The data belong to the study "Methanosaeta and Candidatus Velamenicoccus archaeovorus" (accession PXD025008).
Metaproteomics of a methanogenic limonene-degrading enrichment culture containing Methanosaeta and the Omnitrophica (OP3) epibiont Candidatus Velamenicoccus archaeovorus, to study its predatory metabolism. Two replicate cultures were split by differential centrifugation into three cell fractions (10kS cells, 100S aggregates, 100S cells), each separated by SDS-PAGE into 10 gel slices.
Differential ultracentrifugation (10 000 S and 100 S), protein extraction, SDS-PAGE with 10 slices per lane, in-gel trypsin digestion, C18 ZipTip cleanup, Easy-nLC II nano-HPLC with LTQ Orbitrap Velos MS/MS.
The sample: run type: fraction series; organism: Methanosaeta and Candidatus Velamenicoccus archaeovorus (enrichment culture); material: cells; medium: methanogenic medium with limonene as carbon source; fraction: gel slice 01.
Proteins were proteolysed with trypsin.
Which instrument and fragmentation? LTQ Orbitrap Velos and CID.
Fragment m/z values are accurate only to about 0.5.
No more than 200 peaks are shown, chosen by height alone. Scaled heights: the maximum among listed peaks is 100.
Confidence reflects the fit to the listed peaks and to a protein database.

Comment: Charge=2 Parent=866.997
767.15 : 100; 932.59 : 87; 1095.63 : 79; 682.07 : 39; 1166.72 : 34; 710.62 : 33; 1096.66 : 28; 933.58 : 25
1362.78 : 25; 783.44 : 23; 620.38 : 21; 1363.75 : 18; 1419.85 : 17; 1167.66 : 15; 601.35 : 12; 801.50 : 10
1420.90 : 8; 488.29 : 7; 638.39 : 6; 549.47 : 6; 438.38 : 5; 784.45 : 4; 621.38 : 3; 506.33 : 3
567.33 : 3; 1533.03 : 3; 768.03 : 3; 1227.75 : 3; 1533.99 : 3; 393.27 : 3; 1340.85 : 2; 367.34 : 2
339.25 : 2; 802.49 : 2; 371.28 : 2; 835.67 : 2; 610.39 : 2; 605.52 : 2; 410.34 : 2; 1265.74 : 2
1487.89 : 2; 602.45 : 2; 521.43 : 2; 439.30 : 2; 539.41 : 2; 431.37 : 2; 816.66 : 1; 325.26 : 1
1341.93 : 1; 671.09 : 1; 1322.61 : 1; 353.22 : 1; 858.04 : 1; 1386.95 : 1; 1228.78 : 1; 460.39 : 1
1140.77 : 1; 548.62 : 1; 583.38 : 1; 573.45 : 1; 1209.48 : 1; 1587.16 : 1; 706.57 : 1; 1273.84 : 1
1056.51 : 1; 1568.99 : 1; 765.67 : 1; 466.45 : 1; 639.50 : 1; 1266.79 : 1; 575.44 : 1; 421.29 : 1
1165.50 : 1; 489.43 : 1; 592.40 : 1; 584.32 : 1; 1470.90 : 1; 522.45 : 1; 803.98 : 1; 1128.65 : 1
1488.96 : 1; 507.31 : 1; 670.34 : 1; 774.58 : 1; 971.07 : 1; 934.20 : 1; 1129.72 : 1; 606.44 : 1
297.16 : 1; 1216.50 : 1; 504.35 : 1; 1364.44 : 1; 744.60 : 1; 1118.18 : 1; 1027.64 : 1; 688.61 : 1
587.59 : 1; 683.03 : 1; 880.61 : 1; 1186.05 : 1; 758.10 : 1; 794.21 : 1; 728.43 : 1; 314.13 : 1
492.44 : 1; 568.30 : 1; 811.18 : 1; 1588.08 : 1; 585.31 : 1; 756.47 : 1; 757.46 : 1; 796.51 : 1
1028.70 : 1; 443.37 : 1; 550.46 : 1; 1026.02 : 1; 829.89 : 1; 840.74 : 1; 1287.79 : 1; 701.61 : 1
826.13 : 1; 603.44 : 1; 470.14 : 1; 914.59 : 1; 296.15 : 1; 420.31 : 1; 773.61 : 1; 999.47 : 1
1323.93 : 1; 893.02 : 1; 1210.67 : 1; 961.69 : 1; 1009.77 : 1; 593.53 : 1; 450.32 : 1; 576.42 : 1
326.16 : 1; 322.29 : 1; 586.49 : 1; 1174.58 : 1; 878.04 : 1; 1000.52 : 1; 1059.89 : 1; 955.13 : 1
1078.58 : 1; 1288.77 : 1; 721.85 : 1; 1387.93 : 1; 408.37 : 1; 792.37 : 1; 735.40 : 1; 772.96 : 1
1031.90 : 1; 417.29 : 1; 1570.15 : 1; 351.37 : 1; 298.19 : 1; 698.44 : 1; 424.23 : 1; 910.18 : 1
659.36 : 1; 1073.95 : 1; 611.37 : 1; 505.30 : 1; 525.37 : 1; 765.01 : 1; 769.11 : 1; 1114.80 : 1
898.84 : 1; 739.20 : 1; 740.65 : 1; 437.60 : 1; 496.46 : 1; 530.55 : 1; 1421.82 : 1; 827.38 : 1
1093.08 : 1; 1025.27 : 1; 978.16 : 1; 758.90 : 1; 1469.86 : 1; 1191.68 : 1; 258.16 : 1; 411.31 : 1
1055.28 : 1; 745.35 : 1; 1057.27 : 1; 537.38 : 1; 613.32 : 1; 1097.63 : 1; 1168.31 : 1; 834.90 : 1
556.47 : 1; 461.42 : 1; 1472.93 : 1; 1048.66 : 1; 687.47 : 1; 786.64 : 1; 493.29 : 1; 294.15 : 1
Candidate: TVLGPVAYPETVLFVK, probability 99%
Modified residues: none
Elemental formula: C84H133N17O22
Monoisotopic mass: 1731.9811 Da
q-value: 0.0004
Measured neutral mass: 1731.979 Da
Order not fixed by the main ion series: T1-V2, P5-V6, E10-T11, F14-K16
Ion assignments:
371.28,b4
393.27,y3
488.29,y4-H2O
489.43,y4-H2O isotope
506.33,y4
507.31,y4 isotope
549.47,b6-H2O
550.46,b6-H2O isotope
567.33,b6
568.30,b6 isotope
605.52,y5
606.44,y5 isotope
610.39,a7
620.38,b7-H2O
638.39,b7
639.50,b7 isotope
682.07,y12 2+
710.62,y13 2+
767.15,y14 2+
783.44,b8-H2O
801.50,b8
802.49,b8 isotope
835.67,y7
932.59,y8
933.58,y8 isotope
1095.63,y9
1096.66,y9 isotope
1166.72,y10
1167.66,y10 isotope
1227.75,b12
1228.78,b12 isotope
1340.85,b13
1341.93,b13 isotope
1362.78,y12
1363.75,y12 isotope
1419.85,y13
1420.90,y13 isotope
1533.03,y14
1533.99,y14 isotope